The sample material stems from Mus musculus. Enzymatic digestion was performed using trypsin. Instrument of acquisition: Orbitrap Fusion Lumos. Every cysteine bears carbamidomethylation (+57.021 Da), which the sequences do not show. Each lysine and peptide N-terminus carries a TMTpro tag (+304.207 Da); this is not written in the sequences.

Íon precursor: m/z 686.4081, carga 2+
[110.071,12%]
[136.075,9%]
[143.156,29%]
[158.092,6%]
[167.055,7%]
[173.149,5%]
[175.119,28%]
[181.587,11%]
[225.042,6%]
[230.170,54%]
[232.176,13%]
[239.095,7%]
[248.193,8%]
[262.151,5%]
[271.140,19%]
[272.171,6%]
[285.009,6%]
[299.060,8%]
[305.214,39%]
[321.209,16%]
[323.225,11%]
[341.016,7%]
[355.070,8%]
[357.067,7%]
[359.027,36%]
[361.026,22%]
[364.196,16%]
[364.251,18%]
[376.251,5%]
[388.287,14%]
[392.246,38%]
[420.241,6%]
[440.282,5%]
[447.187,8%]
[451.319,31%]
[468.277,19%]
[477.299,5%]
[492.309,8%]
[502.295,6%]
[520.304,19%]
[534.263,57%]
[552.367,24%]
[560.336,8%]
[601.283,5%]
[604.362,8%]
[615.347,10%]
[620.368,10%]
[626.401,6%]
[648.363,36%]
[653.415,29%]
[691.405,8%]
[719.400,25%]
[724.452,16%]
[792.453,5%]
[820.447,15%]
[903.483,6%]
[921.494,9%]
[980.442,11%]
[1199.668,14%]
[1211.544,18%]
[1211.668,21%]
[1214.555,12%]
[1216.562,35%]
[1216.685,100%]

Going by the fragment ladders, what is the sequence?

Precursor (2+) at m/z 686.4081: neutral mass 1370.802 Da.

The y series is read from the C-terminus and starts from water plus a proton (19.018):
y1 451.319: +432.301 = K(+304.21)
y2 552.367: +101.048 = T
y3 653.415: +101.048 = T
y4 724.452: +71.037 = A
Difference between MH+ and the last y ion: 647.36 = residues left unassigned

b ions in order from the N-terminus, measured from a proton (1.007):
b1 392.246: +391.239 = S with the terminal +304.21
b2 520.304: +128.058 = Q
b3 648.363: +128.059 = Q
b4 719.400: +71.037 = A
b5 820.447: +101.047 = T
b6 921.494: +101.047 = T
Last b ion to whole peptide (MH+, less water): 432.30 = K(+304.21)

With a calculated mass of 1370.801 Da, SQQATTK is the matched peptide.

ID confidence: secure, 99%
Annotated peaks:
tag ion	305.214
a1	364.251
b1	392.246
y1	451.319
a2	492.309
b2-H2O	502.295
b2	520.304
y2	552.367
a3	620.368
b3	648.363
y3	653.415
a4	691.405
b4	719.400
y4	724.452
a5	792.453
b5	820.447
b6-H2O	903.483
b6	921.494